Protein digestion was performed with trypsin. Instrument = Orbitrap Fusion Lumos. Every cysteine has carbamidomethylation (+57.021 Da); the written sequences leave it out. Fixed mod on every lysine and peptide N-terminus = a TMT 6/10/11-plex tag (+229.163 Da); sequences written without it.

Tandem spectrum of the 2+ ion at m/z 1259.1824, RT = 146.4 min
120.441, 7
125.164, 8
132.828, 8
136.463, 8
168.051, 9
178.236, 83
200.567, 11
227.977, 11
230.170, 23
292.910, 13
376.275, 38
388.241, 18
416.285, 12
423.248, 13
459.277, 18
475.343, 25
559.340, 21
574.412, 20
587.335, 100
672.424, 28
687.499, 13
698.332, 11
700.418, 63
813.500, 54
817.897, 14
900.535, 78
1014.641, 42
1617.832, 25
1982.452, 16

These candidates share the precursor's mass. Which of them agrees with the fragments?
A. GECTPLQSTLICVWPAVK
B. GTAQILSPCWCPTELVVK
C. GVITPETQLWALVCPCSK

GTAQILSPCWCPTELVVK, listed as B. Totals of matched b and y ions: 2 for A, 12 for B and 1 for C.

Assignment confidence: 99%
Interpreted peaks:
m/z 376.275: y1
m/z 475.343: y2
m/z 574.412: y3
m/z 687.499: y4
m/z 1014.641: y7
m/z 1617.832: y11
m/z 388.241: b2
m/z 459.277: b3
m/z 587.335: b4
m/z 700.418: b5
m/z 813.500: b6
m/z 900.535: b7
m/z 559.340: a4
m/z 672.424: a5
m/z 230.170: intact tag